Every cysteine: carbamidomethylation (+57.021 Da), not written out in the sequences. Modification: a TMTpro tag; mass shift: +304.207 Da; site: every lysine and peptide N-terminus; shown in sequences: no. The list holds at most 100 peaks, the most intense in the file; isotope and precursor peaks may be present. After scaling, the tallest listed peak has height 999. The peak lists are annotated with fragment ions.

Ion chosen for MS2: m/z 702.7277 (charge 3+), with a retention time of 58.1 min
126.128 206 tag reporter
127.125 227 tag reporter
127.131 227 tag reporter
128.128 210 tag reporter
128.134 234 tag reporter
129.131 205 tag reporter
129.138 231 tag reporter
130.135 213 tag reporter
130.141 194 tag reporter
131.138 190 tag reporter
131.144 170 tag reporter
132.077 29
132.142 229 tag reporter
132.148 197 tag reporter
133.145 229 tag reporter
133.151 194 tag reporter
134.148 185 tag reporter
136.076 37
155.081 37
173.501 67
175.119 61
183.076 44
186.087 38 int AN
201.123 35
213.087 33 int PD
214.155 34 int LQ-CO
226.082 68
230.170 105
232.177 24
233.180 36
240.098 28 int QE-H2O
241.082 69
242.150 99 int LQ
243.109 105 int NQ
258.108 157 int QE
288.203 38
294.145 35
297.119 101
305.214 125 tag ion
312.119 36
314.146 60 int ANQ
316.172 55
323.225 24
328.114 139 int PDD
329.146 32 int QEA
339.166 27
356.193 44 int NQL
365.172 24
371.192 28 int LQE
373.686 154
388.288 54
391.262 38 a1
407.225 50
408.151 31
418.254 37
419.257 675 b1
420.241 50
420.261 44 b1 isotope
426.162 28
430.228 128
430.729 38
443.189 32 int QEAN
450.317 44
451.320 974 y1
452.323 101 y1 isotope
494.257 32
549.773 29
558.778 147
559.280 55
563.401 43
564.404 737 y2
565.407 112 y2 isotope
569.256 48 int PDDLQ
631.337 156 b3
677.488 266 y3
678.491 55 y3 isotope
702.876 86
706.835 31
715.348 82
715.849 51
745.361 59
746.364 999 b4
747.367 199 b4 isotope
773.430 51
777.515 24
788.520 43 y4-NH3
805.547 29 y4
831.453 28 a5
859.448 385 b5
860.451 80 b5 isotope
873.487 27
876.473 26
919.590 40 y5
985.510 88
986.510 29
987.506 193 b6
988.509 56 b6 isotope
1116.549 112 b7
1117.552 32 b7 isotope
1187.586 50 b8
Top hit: NPDDLQEANQLIK
Confidence in the match: near certain, 99%
Runners-up: none found
Calculated mass: 2105.1614 Da
Bonds covered: 11 of 12
Residues whose order the peaks leave open: P2-D3

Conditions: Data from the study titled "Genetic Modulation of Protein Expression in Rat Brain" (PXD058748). The biological material was derived from Rattus norvegicus. Peptides were generated by digestion with trypsin. Data were collected with HCD fragmentation on Orbitrap Fusion.